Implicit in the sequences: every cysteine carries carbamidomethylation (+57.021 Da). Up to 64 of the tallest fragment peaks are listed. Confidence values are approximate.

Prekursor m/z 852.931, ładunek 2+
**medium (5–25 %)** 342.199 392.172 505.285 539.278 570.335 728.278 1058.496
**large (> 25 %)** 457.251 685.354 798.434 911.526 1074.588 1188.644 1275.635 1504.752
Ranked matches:
1) VTDNSNYIIDLYFK (99%)
PTMs: none
Theoretical neutral mass: 1703.8407 Da
Explained intensity: 77%
Precursor neutral mass: 1703.847 Da
Identified fragments:
| m/z | ion |
|---|---|
| 457.251 | y3 |
| 570.335 | y4 |
| 685.354 | y5 |
| 798.434 | y6 |
| 911.526 | y7 |
| 1074.588 | y8 |
| 1188.644 | y9 |
| 1504.752 | y12 |

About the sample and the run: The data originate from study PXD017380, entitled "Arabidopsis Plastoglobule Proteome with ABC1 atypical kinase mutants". The material is from Arabidopsis thaliana. Proteins were digested with trypsin. Acquired on Q Exactive.